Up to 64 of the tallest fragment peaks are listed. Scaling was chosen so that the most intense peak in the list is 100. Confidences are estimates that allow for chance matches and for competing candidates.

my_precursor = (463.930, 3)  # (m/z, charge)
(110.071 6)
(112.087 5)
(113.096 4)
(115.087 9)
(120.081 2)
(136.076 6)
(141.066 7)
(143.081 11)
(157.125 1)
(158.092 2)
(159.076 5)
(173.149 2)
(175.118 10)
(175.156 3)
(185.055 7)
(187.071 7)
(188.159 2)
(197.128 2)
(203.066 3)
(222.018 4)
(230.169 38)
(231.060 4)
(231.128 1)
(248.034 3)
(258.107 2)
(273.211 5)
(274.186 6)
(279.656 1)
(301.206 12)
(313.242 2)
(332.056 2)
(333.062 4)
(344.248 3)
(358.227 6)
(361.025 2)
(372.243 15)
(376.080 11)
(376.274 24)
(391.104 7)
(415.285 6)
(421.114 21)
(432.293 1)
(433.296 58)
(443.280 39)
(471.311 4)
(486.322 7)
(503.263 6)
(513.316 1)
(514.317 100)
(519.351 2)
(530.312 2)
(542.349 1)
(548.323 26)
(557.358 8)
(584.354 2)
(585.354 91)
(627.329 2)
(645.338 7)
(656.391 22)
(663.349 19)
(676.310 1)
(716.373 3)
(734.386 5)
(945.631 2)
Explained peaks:
- 376.27: y1
- 433.30: y2
- 548.32: y3
- 663.35: y4
- 734.39: y5
- 301.21: b1
- 372.24: b2
- 443.28: b3
- 514.32: b4
- 585.35: b5
- 656.39: b6
- 530.31: y3-18
- 645.34: y4-18
- 716.37: y5-18
- 273.21: a1
- 344.25: a2
- 415.29: a3
- 486.32: a4
- 557.36: a5
- 115.09: internal AA-28
- 143.08: internal AA
- 159.08: internal AD-28
- 187.07: internal AD
- 203.07: internal DD-28
- 231.06: internal DD
- 258.11: internal AAD
- 230.17: cleaved tag
Interpretation: (+229.16)-AAAAAAADDGK(+229.16)
Probability correct: 99%
Chemical formula: C53[13C]8H102N14[15N]2O20
Theoretical neutral mass: 1388.7665 Da
Bonds covered: 10 of 10
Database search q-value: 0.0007
From protein: Uncharacterized protein (CHLRE_09g395769v5, A0A2K3DEL0)
Protein positions: 3015-3025
Species: Chlamydomonas reinhardtii
Observed mass: 1388.768 Da
Order not fixed by the main ion series: none

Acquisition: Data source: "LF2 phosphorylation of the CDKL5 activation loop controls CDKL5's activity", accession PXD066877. Origin (species): Chlamydomonas reinhardtii. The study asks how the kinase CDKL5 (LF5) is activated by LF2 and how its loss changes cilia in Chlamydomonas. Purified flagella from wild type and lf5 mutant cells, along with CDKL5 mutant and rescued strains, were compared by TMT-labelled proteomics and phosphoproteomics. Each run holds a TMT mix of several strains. Experimental condition: method: TMT 6-plex, Q Exactive Plus. The digestion used trypsin. The spectra were recorded with HCD fragmentation.